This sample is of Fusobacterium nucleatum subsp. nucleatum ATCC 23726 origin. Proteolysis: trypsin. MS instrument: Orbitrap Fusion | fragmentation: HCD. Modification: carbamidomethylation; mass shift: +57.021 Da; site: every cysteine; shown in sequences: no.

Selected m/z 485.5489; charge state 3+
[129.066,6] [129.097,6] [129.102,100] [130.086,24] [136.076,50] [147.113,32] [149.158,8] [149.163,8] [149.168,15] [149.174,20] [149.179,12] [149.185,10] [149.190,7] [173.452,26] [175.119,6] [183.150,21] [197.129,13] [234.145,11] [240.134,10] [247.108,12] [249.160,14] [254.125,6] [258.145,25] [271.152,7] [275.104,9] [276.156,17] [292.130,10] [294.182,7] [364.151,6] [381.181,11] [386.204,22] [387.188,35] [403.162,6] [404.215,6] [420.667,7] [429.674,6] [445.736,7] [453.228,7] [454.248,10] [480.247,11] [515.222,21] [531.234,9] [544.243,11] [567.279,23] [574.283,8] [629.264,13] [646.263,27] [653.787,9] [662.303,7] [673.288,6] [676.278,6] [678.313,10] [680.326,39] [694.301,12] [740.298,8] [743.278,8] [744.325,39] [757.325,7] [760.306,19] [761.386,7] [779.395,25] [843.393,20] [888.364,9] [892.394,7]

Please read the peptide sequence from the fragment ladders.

For precursor m/z 485.5489 and charge 3+: neutral mass 1453.625 Da.

The y ladder begins at 19.018 (water plus a proton) and is read from the C-terminus:
y1 147.113: +128.095 = K
y2 276.156: +129.043 = E
y3 404.215: +128.059 = Q
y4 567.279: +163.064 = Y
Delta (MH+ - last y): 887.35 = a stretch that the mass alone does not identify

We read the b series from the N-terminus, starting from a proton (1.007):
b(n) 531.234: +530.227 = a stretch that the mass alone does not identify
b(n) 646.263: +115.029 = D
b(n) 760.306: +114.043 = N
b(n) 888.364: +128.058 = Q

What the steps support is [gap 530.227]DNQYQEK; they leave the rest open.

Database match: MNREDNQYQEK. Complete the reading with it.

530.227 = MNRE (calculated 530.227)
The whole peptide comes to 1453.626 Da, against 1453.625 measured.

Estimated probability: 0.99
Ions assigned: y1-H2O+ (129.102), y1-NH3+ (130.086), immonium Y (136.076), y1+ (147.113), y2-H2O+ (258.145), y2+ (276.156), y3-H2O+ (386.204), y3-NH3+ (387.188), y3+ (404.215), internal NRED (515.222), b4+ (531.234), y4+ (567.279), b5+ (646.263), y10-NH3++ (653.787), y10++ (662.303), y5-NH3+ (678.313), b6-NH3+ (743.278), b6+ (760.306), b7+ (888.364)